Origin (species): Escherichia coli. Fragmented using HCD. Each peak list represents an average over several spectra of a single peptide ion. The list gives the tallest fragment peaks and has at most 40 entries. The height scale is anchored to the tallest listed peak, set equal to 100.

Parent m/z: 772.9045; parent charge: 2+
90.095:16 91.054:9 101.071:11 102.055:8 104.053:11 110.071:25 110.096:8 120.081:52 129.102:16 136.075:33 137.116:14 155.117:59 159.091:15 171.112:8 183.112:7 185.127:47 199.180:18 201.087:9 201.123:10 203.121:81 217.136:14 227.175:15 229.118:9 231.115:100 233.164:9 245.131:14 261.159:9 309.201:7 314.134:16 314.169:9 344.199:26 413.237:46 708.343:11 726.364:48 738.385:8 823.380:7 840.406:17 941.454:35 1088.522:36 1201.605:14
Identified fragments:
mz,ion
185.127,y1
314.169,y2
413.237,y3
726.364,y6
840.406,y7
941.454,y8
1088.522,y9
1201.605,y10
231.115,b2
344.199,b3
823.380,y7-NH3
203.121,a2
199.180,int LL-CO
201.123,int VE-CO
217.136,int ML-CO
227.175,int LL
229.118,int VE
233.164,int LF-CO
245.131,int ML
261.159,int LF
314.134,int PTD
102.055,Imm-E
104.053,Imm-M
120.081,Imm-F
Suggested sequence: VMLLFTNPTDVER(+10.01) - 99%
Modified residues: a heavy SILAC label on R13; Formula: C62[13C]6H111N13[15N]4O21S; Explained intensity: 72%